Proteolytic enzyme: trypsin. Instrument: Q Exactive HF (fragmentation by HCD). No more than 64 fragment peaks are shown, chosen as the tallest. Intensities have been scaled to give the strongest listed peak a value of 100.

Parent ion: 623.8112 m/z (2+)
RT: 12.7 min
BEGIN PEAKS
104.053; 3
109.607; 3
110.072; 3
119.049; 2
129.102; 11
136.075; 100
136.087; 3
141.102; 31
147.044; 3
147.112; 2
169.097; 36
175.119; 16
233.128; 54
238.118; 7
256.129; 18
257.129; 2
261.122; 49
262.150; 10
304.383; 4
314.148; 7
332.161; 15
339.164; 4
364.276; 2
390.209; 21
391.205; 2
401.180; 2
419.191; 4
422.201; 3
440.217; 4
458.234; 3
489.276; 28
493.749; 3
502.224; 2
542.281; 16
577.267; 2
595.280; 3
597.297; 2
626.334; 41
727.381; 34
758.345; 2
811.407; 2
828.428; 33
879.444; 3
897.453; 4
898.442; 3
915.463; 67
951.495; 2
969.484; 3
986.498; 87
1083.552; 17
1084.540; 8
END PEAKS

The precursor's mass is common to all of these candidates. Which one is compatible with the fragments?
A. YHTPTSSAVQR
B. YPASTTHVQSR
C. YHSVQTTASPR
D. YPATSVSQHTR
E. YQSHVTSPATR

(B)

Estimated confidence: 0.99
Peaks accounted for: imm(H) (110.07); imm(Y) (136.08); internal PA-CO (141.10); internal PA (169.10); y1 (175.12); a2 (233.13); internal PAS-H2O (238.12); internal PAS (256.13); b2 (261.12); y2 (262.15); b3-H2O (314.15); b3 (332.16); y3 (390.21); b4-H2O (401.18); b4 (419.19); y8++ (458.23); y4 (489.28); y9++ (493.75); b5-H2O (502.22); y10++ (542.28); internal PASTTH (595.28); y5 (626.33); y6 (727.38); b7 (758.35); y7-NH3 (811.41); y7 (828.43); y8-H2O (897.45); y8-NH3 (898.44); y8 (915.46); y9 (986.50); y10 (1083.55)